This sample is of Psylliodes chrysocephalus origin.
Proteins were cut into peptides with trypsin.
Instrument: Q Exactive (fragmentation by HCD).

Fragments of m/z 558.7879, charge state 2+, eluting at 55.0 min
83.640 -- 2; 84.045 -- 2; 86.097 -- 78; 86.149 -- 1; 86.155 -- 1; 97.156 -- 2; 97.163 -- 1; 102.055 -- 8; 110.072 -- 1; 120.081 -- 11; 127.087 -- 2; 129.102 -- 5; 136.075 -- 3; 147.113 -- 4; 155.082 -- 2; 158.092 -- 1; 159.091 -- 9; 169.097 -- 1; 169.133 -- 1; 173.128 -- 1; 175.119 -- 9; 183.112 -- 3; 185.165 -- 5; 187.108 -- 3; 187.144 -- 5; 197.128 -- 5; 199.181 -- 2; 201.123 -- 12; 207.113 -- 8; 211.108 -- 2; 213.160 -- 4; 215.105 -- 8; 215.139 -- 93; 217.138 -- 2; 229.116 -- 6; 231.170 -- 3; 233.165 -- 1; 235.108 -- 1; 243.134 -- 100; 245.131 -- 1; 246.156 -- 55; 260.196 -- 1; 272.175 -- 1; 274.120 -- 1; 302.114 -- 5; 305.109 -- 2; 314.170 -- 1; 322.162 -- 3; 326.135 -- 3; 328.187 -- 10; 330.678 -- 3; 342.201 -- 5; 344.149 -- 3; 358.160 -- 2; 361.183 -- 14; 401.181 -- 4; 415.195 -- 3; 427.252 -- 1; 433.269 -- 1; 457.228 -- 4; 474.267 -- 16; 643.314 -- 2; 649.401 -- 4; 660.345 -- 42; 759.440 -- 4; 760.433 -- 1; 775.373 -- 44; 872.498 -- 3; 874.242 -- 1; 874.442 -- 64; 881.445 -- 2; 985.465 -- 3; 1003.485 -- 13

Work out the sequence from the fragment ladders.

At charge 2+, a precursor m/z of 558.7879 gives a neutral mass of 1115.561 Da.

With water plus a proton (19.018) as the starting point, the y ladder from the C-terminus reads:
y1 175.119: +156.101 = R
y2 246.156: +71.037 = A
y3 361.183: +115.027 = D
y4 474.267: +113.084 = L/I
y5 660.345: +186.078 = W
y6 775.373: +115.028 = D
y7 874.442: +99.069 = V
y8 1003.485: +129.043 = E
Between the last y ion and the whole peptide (MH+): 113.08 = L/I

b series | from N-terminus | start H+ (1.007):
b2 243.134: +242.127 = a mass that would fit E + L/I, or K + N
b3 342.201: +99.067 = V
b4 457.228: +115.027 = D
b5 643.314: +186.086 = W

The matched peptide is LEVDWLDAR, calculated mass 1115.561 Da. The steps do not tell L from I, so the letters chosen there are not shown by the ladders.

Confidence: confident
Identified fragments: 84.045 [imm. E-H2O]; 86.097 [imm. L/I]; 102.055 [imm. E]; 158.092 [y1-NH3]; 159.091 [imm. W]; 175.119 [y1]; 201.123 [int. EV-CO]; 211.108 [int. EV-H2O]; 215.139 [a2]; 229.116 [int. EV]; 243.134 [b2]; 246.156 [y2]; 274.120 [int. DW-CO]; 302.114 [int. DW]; 322.162 [y5-NH3²⁺]; 330.678 [y5²⁺]; 342.201 [b3]; 361.183 [y3]; 401.181 [int. VDW]; 415.195 [int. DWL]; 457.228 [b4]; 474.267 [y4]; 643.314 [b5]; 660.345 [y5]; 775.373 [y6]; 874.442 [y7]; 985.465 [y8-H2O]; 1003.485 [y8]